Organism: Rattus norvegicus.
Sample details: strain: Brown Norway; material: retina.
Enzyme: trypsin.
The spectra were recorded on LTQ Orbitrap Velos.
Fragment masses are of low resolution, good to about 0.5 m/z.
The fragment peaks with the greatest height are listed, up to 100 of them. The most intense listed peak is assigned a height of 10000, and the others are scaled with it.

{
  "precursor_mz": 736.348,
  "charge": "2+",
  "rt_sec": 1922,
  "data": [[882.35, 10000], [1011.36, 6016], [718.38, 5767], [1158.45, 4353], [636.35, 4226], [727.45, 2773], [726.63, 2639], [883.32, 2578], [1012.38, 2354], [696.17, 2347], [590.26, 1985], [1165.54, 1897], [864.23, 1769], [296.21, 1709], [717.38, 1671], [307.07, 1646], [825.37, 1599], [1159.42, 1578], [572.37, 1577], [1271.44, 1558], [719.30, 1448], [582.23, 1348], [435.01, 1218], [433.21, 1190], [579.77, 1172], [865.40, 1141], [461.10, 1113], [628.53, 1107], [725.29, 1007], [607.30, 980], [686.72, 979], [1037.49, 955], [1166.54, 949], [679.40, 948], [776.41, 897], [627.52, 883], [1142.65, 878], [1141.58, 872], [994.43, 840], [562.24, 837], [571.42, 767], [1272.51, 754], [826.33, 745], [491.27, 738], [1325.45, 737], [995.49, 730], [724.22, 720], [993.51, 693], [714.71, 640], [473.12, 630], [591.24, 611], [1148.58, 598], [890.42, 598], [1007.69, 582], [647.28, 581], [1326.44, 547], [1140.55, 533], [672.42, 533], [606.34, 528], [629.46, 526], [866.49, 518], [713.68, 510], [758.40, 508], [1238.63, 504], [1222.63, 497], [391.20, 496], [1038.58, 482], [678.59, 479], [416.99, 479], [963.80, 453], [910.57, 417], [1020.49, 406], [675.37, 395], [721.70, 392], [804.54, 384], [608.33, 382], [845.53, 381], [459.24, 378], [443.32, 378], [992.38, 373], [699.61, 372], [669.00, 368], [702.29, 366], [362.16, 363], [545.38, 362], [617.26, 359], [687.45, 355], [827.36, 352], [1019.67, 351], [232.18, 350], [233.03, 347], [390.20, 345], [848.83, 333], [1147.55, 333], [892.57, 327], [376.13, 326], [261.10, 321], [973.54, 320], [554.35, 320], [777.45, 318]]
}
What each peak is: 307.07 is y3 +GCK, 435.01 is y4 +Q, 582.23 is y5 +F, 696.17 is y6 +N, 825.37 is y7 +E, 882.35 is y8 +G, 1011.36 is y9 +E, 1158.45 is y10 +F, 579.77 is y10++, 1271.44 is y11 +L, 636.35 is y11++, 686.72 is y12++ +T, 461.10 is b4, 590.26 is b5 +E, 647.28 is b6 +G, 776.41 is b7 +E, 890.42 is b8 +N, 1037.49 is b9 +F, 1165.54 is b10 +Q, 1222.63 is b11 +G, 1325.45 is b12 +C, 864.23 is y8-H2O, 994.43 is y9-NH3, 296.21 is b3-H2O, 443.32 is b4-H2O, 572.37 is b5-H2O, 758.40 is b7-H2O, 1020.49 is b9-NH3, 1147.55 is b10-H2O, 433.21 is a4, 562.24 is a5, 727.45 is precursor-H2O++, 591.24 is b5 isotope, 777.45 is b7 isotope, 826.33 is y7 isotope, 865.40 is y8-H2O isotope, 883.32 is y8 isotope, 1012.38 is y9 isotope, 1038.58 is b9 isotope, 1159.42 is y10 isotope, 1166.54 is b10 isotope, 1272.51 is y11 isotope, 1326.44 is b12 isotope
Call: VTLFEGENFQGCK, 99%
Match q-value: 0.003
Stretches of unproven order: none